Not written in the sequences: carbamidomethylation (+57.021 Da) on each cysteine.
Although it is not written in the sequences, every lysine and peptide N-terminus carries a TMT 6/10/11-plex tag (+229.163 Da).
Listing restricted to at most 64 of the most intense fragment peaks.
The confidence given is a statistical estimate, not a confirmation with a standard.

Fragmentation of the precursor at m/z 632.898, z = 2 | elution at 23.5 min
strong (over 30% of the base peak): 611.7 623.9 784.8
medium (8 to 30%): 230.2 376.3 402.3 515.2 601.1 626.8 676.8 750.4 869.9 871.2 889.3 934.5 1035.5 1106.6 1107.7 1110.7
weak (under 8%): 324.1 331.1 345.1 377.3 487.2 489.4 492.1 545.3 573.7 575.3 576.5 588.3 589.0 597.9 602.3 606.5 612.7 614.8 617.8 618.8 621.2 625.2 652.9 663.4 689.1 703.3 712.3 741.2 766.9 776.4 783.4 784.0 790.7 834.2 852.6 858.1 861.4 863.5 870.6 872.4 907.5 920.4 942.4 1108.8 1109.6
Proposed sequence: TALSSSLK [secure]
Chemical formula: C50[13C]8H103N11[15N]2O17
Theoretical neutral mass: 1263.7804 Da
Order not fixed by the main ion series: none
What each peak is:
376.3 → y1
489.4 → y2
663.4 → y4
750.4 → y5
863.5 → y6
934.5 → y7
331.1 → b1
402.3 → b2
515.2 → b3
602.3 → b4
776.4 → b6
889.3 → b7
487.2 → a3
861.4 → a7
623.9 → precursor-H2O++
377.3 → y1 13C

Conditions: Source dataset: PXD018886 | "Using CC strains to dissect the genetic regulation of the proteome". Sample origin: Mus musculus. Experimental condition: material: liver; strain: Collaborative Cross inbred strains (mixed); mixed: 10 Collaborative Cross mice of both sexes plus pooled reference channel. Digestion: trypsin. Spectra were acquired by CID fragmentation; the instrument was Orbitrap Fusion Lumos. Fragment masses are of low resolution, good to about 0.5 m/z.